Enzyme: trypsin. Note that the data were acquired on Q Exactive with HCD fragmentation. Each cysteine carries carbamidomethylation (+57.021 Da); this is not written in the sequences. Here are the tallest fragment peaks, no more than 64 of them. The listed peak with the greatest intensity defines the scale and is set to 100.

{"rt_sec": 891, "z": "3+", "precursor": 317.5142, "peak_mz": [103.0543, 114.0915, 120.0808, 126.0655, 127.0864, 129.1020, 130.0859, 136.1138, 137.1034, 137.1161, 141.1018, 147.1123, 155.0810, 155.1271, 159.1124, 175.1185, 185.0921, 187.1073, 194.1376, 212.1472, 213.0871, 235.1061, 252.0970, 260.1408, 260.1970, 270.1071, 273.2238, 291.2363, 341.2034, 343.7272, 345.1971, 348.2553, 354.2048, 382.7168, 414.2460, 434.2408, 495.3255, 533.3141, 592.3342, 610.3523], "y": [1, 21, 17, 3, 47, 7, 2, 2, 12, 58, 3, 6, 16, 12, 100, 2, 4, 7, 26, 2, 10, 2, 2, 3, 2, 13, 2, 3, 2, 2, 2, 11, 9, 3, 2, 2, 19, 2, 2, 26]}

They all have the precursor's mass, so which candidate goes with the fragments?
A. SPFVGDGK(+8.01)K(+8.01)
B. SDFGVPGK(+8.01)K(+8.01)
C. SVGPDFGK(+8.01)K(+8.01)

C
Matches (b and y ions) = 4 for A, 3 for B and 8 for C.

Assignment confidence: 0.99
Annotation: 159.1124 = a2+, 137.1161 = y1-H2O+, 127.0864 = int(GP-CO), 194.1376 = int(GK(+8.01)), 610.3523 = y5+, 495.3255 = y4+, 120.0808 = imm. F, 155.0810 = int(GP), 270.1071 = int(GPD), 155.1271 = y1+, 348.2553 = y3+, 213.0871 = int(PD), 354.2048 = y6++, 187.1073 = b2+, 185.0921 = int(PD-CO), 291.2363 = y2+, 382.7168 = y7++, 345.1971 = y6-H2O++, 273.2238 = y2-H2O+, 341.2034 = int(FGK(+8.01))